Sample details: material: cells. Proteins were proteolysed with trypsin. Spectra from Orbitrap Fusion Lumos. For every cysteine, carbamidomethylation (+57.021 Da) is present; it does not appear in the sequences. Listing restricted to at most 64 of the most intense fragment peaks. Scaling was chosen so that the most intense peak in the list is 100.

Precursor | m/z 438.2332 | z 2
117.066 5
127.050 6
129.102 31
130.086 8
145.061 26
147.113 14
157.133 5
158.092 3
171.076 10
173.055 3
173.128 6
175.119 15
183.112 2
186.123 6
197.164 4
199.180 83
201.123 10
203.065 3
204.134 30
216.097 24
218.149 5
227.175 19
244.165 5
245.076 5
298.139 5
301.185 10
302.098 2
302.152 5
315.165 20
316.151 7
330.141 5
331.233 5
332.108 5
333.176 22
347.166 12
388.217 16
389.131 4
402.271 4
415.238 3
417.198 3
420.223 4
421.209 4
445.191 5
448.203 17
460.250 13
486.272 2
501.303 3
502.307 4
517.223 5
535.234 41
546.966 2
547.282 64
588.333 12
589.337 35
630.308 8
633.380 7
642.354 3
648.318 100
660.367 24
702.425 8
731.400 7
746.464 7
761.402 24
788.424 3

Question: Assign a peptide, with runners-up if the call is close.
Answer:
- SGALSIGDR (confidence 99%)

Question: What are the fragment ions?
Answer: 547.28 = y_5 | 145.06 = b_2 | 660.37 = y_6 | 216.10 = b_3 | 175.12 = y_1 | 460.25 = y_4 | 347.17 = y_3 | 731.40 = y_7 | 127.05 = b_2-H2O | 117.07 = a_2 | 330.14 = y_3-NH3 | 788.42 = y_8 | 158.09 = y_1-NH3 | 642.35 = y_6-H2O

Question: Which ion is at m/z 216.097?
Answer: m/z 216.097 is b_3: the first 3 residues (SGA), charge 1+.

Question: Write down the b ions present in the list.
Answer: b2 and b3.

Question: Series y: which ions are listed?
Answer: y1, y3, y4, y5, y6, y7 and y8.

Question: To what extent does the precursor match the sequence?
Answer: Calculation gives m/z 438.2327, hence an error of +1.1 ppm.